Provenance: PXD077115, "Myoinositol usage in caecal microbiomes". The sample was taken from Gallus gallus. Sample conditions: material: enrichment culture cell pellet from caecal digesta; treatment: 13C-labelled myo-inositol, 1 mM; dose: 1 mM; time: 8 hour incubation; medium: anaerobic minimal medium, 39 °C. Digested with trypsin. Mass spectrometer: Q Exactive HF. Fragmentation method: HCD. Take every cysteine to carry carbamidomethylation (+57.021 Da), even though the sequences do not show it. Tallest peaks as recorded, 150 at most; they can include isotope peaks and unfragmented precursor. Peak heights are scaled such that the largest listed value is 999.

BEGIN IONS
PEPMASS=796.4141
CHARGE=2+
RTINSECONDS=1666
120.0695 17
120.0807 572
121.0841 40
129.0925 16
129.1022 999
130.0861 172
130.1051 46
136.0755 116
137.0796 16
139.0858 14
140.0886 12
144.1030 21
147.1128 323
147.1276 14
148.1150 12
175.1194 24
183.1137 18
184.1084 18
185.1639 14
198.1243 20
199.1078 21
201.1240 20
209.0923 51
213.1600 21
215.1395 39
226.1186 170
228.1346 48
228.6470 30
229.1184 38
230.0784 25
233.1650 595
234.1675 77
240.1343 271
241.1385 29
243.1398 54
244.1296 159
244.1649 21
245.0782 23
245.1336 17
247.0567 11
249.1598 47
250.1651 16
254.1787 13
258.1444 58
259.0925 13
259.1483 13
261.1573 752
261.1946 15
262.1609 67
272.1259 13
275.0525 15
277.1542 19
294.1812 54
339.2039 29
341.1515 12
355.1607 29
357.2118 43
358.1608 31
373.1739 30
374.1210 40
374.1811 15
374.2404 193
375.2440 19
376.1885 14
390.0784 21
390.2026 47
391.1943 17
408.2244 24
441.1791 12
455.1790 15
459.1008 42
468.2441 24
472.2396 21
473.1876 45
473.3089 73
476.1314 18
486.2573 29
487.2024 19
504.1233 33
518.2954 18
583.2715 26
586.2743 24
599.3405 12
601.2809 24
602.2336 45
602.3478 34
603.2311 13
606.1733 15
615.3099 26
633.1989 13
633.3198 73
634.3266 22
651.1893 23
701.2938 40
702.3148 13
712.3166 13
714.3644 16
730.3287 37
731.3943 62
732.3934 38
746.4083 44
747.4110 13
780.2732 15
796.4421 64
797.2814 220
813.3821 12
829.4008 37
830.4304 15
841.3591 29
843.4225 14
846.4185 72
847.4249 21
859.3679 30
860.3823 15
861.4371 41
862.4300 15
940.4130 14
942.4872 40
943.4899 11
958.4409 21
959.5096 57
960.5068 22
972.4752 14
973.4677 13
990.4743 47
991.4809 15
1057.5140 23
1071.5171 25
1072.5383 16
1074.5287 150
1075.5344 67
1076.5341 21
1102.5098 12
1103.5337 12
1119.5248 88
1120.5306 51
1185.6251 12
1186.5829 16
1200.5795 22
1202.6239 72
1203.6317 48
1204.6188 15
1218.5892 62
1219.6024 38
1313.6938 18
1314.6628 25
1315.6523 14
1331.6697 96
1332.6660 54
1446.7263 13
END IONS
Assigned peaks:
y1: 147.11
y3: 374.24
y4: 473.31
y5: 602.35
y6: 731.39
y7: 846.42
y8: 959.51
y9: 1074.53
y10: 1202.62
b2: 261.16
b3: 390.20
b4: 518.30
b5: 633.32
b6: 746.41
b7: 861.44
b8: 990.47
b9: 1119.52
b10: 1218.59
b11: 1331.67
y1-H2O: 129.10
y1-NH3: 130.09
y2-NH3: 244.13
y3-NH3: 357.21
y6-NH3: 714.36
y7-NH3: 829.40
y8-NH3: 942.49
y9-NH3: 1057.51
b5-H2O: 615.31
b7-H2O: 843.42
b8-H2O: 972.48
b10-H2O: 1200.58
b10-NH3^2+: 601.28
b11-NH3: 1314.66
a2: 233.17
VL-CO internal: 185.16
DL-CO internal: 201.12
VL internal: 213.16
LN internal: 228.13
DL internal: 229.12
EK-H2O internal: 240.13
DE internal: 245.08
EK internal: 258.14
EE internal: 259.09
EKD-H2O internal: 355.16
LDE internal: 358.16
EKD internal: 373.17
DEE internal: 374.12
KDLD internal: 472.24
DLDE internal: 473.19
LEKD internal: 486.26
LDEE internal: 487.20
imm. F: 120.08
imm. F isotope: 121.08
y1-H2O isotope: 130.11
y1 isotope: 148.12
a2 isotope: 234.17
EK-H2O internal isotope: 241.14
y2-NH3 isotope: 245.13
EK internal isotope: 259.15
b2 isotope: 262.16
EKD internal isotope: 374.18
y3 isotope: 375.24
b5 isotope: 634.33
y6 isotope: 732.39
b6 isotope: 747.41
y7 isotope: 847.42
y8-NH3 isotope: 943.49
y8 isotope: 960.51
b8 isotope: 991.48
y9 isotope: 1075.53
y9 2nd isotope: 1076.53
b9 isotope: 1120.53
y10 isotope: 1203.63
b10 isotope: 1219.60
b11 isotope: 1332.67
Plausible peptides:
#1 FLEKDLDEEVLNK, high
Chemical formula: C71H114N16O25
Error: -0.3 ppm
Explained intensity: 76%
Protein match: Sulfotransferase (SULT1C, Q90WR6)
Location: 222-234
Taxon: Gallus gallus
Neutral mass: 1590.814 Da